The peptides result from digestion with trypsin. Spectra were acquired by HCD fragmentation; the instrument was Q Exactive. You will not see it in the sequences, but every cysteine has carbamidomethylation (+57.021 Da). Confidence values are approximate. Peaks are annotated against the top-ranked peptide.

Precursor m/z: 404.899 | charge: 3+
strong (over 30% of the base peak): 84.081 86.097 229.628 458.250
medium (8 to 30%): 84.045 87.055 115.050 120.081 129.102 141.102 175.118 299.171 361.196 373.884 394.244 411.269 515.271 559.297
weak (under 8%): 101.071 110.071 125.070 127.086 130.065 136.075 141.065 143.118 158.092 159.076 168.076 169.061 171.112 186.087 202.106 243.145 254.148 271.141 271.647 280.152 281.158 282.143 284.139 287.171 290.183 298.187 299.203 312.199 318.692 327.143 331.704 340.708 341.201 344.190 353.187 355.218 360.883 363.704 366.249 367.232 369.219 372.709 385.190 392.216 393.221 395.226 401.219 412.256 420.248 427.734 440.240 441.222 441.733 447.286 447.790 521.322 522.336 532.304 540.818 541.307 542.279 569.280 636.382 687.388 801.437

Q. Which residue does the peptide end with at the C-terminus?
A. Arginine (R)

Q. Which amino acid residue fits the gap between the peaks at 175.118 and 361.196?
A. Difference 186.078, in line with tryptophan (W) (residue mass 186.079).

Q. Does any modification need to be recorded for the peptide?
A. Yes. Modification entry: a diglycine remnant of ubiquitin on K5.

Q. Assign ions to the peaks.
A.
  175.12 y1
  361.20 y2
  458.25 y3
  229.63 y3++
  559.30 y4
  280.15 y4++
  801.44 y5
  401.22 y5++
  186.09 b2
  299.17 b3
  412.26 b4
  440.24 y3-H2O
  441.22 y3-NH3
  392.22 y5-H2O++
  168.08 b2-H2O
  169.06 b2-NH3
  281.16 b3-H2O
  282.14 b3-NH3
  394.24 b4-H2O
  395.23 b4-NH3
  636.38 b5-H2O
  318.69 b5-H2O++
  369.22 b6-H2O++
  101.07 a1
  158.09 a2
  143.12 internal GL-CO
  171.11 internal GL
  284.14 internal PW
  344.19 internal K[GG]T
  84.05 imm Q-NH3
  86.10 imm L/I

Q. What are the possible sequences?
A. QGLLK[GG]TPWR
How sure: very strong, 99%

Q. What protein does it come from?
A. GTP cyclohydrolase 1 (Gch1, Q05915), residues 80 to 88.

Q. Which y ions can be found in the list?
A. y1, y2, y3, y4 and y5.

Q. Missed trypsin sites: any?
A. No site was missed.

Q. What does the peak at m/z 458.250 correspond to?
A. Identity of m/z 458.250: y3 - the last 3 residues (PWR), charge 1+.